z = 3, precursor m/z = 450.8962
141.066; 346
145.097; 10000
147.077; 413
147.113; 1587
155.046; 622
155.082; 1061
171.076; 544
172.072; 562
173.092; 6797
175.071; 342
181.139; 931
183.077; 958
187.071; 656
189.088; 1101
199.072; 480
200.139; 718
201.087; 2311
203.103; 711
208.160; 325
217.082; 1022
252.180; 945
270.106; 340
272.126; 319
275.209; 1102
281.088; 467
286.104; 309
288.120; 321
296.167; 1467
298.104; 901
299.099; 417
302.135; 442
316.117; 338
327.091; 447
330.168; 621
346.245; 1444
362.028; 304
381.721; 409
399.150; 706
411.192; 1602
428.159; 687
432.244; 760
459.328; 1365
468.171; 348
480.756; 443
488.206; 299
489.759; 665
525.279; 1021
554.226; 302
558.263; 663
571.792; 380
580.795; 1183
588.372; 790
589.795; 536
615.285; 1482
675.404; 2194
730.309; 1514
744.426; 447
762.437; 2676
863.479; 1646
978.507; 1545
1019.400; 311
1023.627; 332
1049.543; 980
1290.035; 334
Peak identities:
- 147.113: y1 +K
- 275.209: y2 +K
- 346.245: y3 +A
- 459.328: y4 +L
- 588.372: y5 +E
- 675.404: y6 +S
- 762.437: y7 +S
- 381.721: y7 2+
- 863.479: y8 +T
- 432.244: y8 2+
- 978.507: y9 +D
- 489.759: y9 2+
- 1049.543: y10 +A
- 525.279: y10 2+
- 589.795: y11 2+ +E
- 173.092: b2 +TA
- 302.135: b3 +E
- 488.206: b5 +AD
- 744.426: y7-H2O
- 480.756: y9-H2O 2+
- 580.795: y11-H2O 2+
- 155.082: b2-H2O
- 145.097: a2
- 147.077: int SS-CO
- 171.076: int TS-H2O
- 175.071: int SS
- 183.077: int AE-H2O
- 187.071: int AD
- 189.088: int TS
- 199.072: int DT-H2O
- 200.139: int AK
- 201.087: int AE
- 217.082: int DT
- 272.126: int AEA
- 288.120: int ADT
- 298.104: int EAD-H2O
- 316.117: int EAD
- 330.168: int SEL
Sequence: TAEADTSSELAKK
Confidence: confident, 99%
Calculated monoisotopic mass: 1349.6674 Da | Precursor mass error: -0.5 ppm | Share of listed intensity explained: 75% | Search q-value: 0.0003 | Source protein: Histone-lysine N-methyltransferase SETD2 (SETD2, Q9BYW2) | Observed mass: 1349.667 Da

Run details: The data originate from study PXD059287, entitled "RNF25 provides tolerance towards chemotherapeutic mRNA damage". The sample originates from Homo sapiens. Conditions of this sample: strain: HAP1; material: cells; dose: 5 µM; time: 4 hours; extract: diGly (ubiquitin remnant) peptide enrichment. Enzyme used for proteolysis: trypsin. Instrument and fragmentation method: Q Exactive Plus, HCD.